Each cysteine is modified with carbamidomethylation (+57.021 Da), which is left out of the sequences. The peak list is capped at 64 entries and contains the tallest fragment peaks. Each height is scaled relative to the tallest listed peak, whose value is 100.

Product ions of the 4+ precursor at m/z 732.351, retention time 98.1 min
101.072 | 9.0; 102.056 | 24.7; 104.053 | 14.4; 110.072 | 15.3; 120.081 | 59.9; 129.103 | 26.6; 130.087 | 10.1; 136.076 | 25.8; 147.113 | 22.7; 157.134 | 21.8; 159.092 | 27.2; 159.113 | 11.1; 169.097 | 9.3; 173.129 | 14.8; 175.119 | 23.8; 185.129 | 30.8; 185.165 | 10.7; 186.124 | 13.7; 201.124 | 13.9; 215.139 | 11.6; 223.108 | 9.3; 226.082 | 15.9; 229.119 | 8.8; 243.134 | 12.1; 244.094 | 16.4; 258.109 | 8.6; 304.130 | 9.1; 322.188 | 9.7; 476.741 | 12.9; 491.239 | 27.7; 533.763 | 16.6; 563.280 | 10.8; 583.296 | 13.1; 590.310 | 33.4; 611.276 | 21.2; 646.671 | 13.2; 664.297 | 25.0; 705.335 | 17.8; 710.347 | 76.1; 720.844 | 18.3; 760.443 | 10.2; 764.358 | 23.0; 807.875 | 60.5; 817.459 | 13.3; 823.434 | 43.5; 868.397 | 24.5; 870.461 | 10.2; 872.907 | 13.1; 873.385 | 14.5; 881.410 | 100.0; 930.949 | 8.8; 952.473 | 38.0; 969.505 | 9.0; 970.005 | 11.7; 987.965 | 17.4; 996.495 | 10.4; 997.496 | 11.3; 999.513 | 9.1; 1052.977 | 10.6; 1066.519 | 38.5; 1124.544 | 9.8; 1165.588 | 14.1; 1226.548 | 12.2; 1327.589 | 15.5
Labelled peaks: 175.119 [y1 +R], 491.239 [y4 +AMN], 590.310 [y5 +V], 705.335 [y6 +D], 868.397 [y7 +Y], 996.495 [y8 +K], 1226.548 [y10 +DD], 1327.589 [y11 +T], 664.297 [y11^2], 720.844 [y12^2 +L], 764.358 [y13^2 +S], 807.875 [y14^2 +S], 881.410 [y15^2 +F], 930.949 [y16^2 +V], 987.965 [y17^2 +N], 185.129 [b2 +LA], 322.188 [b3 +H], 611.276 [b6 +SSD], 710.347 [b7 +V], 823.434 [b8 +L], 952.473 [b9 +E], 476.741 [b9^2], 1066.519 [b10 +N], 533.763 [b10^2], 1165.588 [b11 +V], 583.296 [b11^2], 157.134 [a2], 173.129 [SL-CO internal], 201.124 [SL internal], 215.139 [LT internal], 226.082 [EN-H2O internal], 243.134 [LE internal], 244.094 [EN internal], 102.056 [immonium E], 104.053 [immonium M], 110.072 [immonium H], 120.081 [immonium F], 136.076 [immonium Y], 997.496 [y8 13C]
Putative IDs:
  LAHSSDVLENVFSSLTDDKYDVAMNR - high
PTMs: none | Monoisotopic mass: 2925.3815 Da | Intensity explained: 76% | Protein: Golgi phosphoprotein 3-like (GOLPH3L, Q9H4A5) | Species: Homo sapiens | Order not fixed by the main ion series: L1-A2, S4-D6, A23-N25

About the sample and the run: Sample organism: Homo sapiens. Experimental condition: material: kidney tissue; method: LC-MS/MS, Q Exactive HF. Fragmentation was carried out by HCD.